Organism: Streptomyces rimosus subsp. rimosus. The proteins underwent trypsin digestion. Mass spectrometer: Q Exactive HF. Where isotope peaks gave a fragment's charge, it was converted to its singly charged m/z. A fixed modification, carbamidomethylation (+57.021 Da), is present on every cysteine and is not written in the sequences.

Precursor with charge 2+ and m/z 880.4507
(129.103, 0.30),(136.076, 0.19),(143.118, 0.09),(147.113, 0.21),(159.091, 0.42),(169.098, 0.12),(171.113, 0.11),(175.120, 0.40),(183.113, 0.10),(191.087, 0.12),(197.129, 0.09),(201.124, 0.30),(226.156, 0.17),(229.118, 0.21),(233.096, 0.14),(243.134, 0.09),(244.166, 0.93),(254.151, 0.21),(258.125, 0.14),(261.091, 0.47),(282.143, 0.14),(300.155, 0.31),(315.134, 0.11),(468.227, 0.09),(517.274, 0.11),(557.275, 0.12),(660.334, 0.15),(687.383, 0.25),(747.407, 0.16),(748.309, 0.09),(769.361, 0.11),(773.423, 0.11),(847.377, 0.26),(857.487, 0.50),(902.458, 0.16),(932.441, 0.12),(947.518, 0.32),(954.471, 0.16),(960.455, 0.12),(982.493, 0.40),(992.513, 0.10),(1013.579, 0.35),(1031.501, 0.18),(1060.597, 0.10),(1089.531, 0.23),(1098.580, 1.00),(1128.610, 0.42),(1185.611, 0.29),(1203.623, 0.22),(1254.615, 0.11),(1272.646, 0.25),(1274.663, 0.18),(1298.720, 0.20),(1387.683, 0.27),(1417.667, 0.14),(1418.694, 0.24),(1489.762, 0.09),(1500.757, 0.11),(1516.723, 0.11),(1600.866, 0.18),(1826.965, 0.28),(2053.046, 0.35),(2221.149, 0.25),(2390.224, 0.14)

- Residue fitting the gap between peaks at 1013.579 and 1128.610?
  The residue mass of asparagine (N) with deamidation is 115.027, which matches the gap of 115.031.

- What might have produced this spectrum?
  AVSGM[Oxidation]GLN[Deamidated]GVGLGIAEAAR (prob. 0.95)

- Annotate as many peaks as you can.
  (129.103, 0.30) ?,(136.076, 0.19) ?,(143.118, 0.09) a2,(147.113, 0.21) ?,(159.091, 0.42) ?,(169.098, 0.12) ?,(171.113, 0.11) b2,(175.120, 0.40) y1,(183.113, 0.10) ?,(191.087, 0.12) ?,(197.129, 0.09) ?,(201.124, 0.30) ?,(226.156, 0.17) ?,(229.118, 0.21) ?,(233.096, 0.14) ?,(243.134, 0.09) ?,(244.166, 0.93) ?,(254.151, 0.21) ?,(258.125, 0.14) ?,(261.091, 0.47) ?,(282.143, 0.14) ?,(300.155, 0.31) ?,(315.134, 0.11) ?,(468.227, 0.09) ?,(517.274, 0.11) y5,(557.275, 0.12) ?,(660.334, 0.15) ?,(687.383, 0.25) y7,(747.407, 0.16) ?,(748.309, 0.09) ?,(769.361, 0.11) ?,(773.423, 0.11) ?,(847.377, 0.26) ?,(857.487, 0.50) y9,(902.458, 0.16) ?,(932.441, 0.12) ?,(947.518, 0.32) ?,(954.471, 0.16) ?,(960.455, 0.12) b11,(982.493, 0.40) ?,(992.513, 0.10) ?,(1013.579, 0.35) y11,(1031.501, 0.18) ?,(1060.597, 0.10) ?,(1089.531, 0.23) ?,(1098.580, 1.00) ?,(1128.610, 0.42) y12,(1185.611, 0.29) ?,(1203.623, 0.22) ?,(1254.615, 0.11) ?,(1272.646, 0.25) ?,(1274.663, 0.18) ?,(1298.720, 0.20) y14,(1387.683, 0.27) ?,(1417.667, 0.14) ?,(1418.694, 0.24) ?,(1489.762, 0.09) ?,(1500.757, 0.11) ?,(1516.723, 0.11) ?,(1600.866, 0.18) ?,(1826.965, 0.28) ?,(2053.046, 0.35) ?,(2221.149, 0.25) ?,(2390.224, 0.14) ?
Likely interfering peptide: EVAWAIGNHEFYVPK (2+, m/z 880.44): 147.113 y1, 229.118 b2, 244.166 y2, 300.155 b3, 557.275 b5, 1203.623 y10, 1274.663 y11, 1417.667 b12, 1516.723 b13